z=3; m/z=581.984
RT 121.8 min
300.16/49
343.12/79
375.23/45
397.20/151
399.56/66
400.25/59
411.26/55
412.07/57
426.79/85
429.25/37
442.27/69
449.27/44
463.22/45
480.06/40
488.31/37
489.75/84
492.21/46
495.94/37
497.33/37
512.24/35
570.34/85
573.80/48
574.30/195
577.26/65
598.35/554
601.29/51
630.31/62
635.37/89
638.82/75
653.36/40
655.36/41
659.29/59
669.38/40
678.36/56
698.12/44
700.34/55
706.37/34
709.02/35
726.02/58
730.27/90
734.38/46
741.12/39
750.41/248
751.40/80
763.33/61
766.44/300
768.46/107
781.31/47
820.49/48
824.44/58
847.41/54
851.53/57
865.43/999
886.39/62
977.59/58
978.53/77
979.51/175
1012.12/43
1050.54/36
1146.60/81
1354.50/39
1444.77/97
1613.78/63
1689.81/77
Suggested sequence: GLKEGIPALDN[Deamidated]FLDKL, 0.90
Matched intensity: 47%
Bonds covered: 7 of 15
Taxon: Homo sapiens
Peak identities: y3+ = 375.23; y4+ = 488.31; y5+ = 635.37; y6+ = 750.41; y7+ = 865.43; y8+ = 978.53; y10+ = 1146.60; y10++ = 573.80; b6+ = 598.35; b8+ = 766.44; y7-H2O+ = 847.41; b14-NH3++ = 734.38; int EGI = 300.16; int EGIP = 397.20

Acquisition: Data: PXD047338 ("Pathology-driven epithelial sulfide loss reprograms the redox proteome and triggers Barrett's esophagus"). The sample analysed here came from Homo sapiens. Recorded for this sample: material: esophageal biopsy. Proteolytic enzyme: trypsin. Source instrument: timsTOF Pro 2.